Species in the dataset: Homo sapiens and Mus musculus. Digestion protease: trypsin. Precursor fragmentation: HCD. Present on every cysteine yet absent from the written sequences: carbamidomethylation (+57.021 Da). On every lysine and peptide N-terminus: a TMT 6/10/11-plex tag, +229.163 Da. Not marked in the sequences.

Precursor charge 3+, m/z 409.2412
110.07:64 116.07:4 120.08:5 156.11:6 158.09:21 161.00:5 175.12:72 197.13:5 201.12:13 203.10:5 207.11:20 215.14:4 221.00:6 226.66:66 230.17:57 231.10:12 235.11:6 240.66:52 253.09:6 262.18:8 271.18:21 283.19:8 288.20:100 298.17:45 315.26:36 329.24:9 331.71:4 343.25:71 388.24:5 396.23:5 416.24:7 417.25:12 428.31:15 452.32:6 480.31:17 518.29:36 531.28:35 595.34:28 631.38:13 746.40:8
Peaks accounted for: 175.12 y1 +R, 288.20 y2 +L, 417.25 y3 +E, 518.29 y4 +T, 631.38 y5 +L, 746.40 y6 +D, 343.25 b1 +I, 480.31 b2 +H, 240.66 b2^2, 595.34 b3 +D, 298.17 b3^2, 158.09 y1-NH3, 271.18 y2-NH3, 396.23 b5-H2O^2, 315.26 a1, 452.32 a2, 197.13 internal LT-H2O, 203.10 internal TE-CO, 215.14 internal LT, 231.10 internal TE, 253.09 internal HD, 110.07 imm(H), 230.17 cleaved tag
Ranked matches:
* IHDLTELR | 0.99
Elemental formula: C51[13C]4H93N14[15N]O16; Calculated monoisotopic mass: 1224.7029 Da; Error: -0.9 ppm; Protein match: WD repeat-containing protein 19 (Wdr19, Q3UGF1); Location: 300-307; Protein's organism: Mus musculus